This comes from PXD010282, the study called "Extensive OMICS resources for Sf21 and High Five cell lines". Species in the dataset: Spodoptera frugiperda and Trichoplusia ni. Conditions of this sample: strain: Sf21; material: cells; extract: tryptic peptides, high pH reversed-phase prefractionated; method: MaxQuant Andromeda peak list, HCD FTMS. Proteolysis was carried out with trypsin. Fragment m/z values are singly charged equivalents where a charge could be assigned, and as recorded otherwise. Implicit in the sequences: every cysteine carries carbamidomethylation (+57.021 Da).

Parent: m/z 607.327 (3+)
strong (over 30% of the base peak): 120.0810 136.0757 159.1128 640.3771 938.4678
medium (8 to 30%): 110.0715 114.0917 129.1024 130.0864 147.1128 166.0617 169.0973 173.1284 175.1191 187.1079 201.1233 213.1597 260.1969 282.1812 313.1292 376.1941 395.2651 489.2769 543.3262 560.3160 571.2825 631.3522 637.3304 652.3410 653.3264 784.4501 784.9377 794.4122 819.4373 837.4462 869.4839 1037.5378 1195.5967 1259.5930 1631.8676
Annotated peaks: y1 +R = 175.1191, y3 +SN = 376.1941, y4 +L = 489.2769, y5 +A = 560.3160, y6 +A = 631.3522, y7 +Y = 794.4122, y9 +GS = 938.4678, y10 +V = 1037.5378, b6 = 571.2825, y17-18^2 = 837.4462, b7-18 = 652.3410, b7-17 = 653.3264, Imm-Y = 136.0757
Suggested sequence: QTVAGNVLVGSYAALSNR [0.99]
Elemental formula: C78H130N24O26
Theoretical neutral mass: 1818.9588 Da
Intensity explained: 35%
Backbone bonds with an ion: 9 of 17
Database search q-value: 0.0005
Order not shown by the fragments: Q1-N6, V7-L8, G10-S11, S16-N17